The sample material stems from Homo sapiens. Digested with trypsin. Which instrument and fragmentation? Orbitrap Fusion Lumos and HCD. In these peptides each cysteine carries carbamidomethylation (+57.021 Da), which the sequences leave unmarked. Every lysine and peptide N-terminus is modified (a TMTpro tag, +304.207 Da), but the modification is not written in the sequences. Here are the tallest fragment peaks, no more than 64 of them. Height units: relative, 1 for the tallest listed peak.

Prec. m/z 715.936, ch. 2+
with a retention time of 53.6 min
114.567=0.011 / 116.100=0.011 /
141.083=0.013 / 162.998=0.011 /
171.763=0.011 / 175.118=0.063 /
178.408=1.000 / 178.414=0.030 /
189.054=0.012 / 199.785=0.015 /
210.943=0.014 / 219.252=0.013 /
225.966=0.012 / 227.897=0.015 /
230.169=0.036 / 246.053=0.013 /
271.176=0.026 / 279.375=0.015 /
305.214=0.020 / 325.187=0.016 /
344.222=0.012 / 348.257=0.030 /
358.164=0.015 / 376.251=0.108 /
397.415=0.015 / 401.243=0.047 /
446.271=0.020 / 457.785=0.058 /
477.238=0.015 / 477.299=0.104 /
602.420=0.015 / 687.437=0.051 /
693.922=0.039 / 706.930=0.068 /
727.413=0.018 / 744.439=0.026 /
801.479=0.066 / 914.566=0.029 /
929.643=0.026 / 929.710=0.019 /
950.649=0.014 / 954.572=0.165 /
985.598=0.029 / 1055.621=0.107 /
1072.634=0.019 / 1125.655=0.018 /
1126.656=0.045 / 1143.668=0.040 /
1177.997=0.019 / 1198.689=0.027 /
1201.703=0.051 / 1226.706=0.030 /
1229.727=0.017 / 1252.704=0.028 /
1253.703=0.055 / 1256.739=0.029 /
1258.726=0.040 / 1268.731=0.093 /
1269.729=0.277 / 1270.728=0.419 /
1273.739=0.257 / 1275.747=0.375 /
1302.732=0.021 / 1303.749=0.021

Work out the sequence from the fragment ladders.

The 2+ precursor ion, m/z 715.936, has neutral mass 1429.857 Da.

Reading the y ions from the C-terminus, with water plus a proton (19.018) as the start:
y1 175.118: +156.100 = R
y? 446.271: +271.153 = a stretch of undetermined residues
y? 744.439: +298.168 = a stretch of undetermined residues
y? 954.572: +210.133 = possibly L/I + P (order not shown)
y? 1055.621: +101.049 = T
From the final y ion to the whole peptide (MH+): 375.24 = A with the terminal +304.21

b ions in order from the N-terminus, measured from a proton (1.007):
b1 376.251: +375.244 = A with the terminal +304.21
b2 477.299: +101.048 = T
b4 687.437: +210.138 = possibly L/I + P (order not shown)
b5 801.479: +114.042 = N
b6 914.566: +113.087 = L/I
b7 985.598: +71.032 = A
b8 1072.634: +87.036 = S
b9 1143.668: +71.034 = A
b10 1256.739: +113.071 = L/I
Step from the last b ion to MH+ less water: 156.12 = R

Together the steps give AT<210.138>NLASALR, with each open stretch written as its mass. L stands for leucine or isoleucine, which have the same mass.

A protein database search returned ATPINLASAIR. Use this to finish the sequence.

210.138 = PI (calculated 210.137)
Peptide mass: 1429.858 Da (calculated).

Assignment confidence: very high
Labelled peaks: 175.118 y1, 271.176 y2-NH3, 305.214 tag ion, 325.187 internal-PIN, 348.257 a1, 376.251 b1, 446.271 y4, 477.299 b2, 687.437 b4, 706.930 prec-H2O^2, 727.413 y7-NH3, 744.439 y7, 801.479 b5, 914.566 b6, 954.572 y9, 985.598 b7, 1055.621 y10, 1072.634 b8, 1125.655 b9-H2O, 1143.668 b9, 1256.739 b10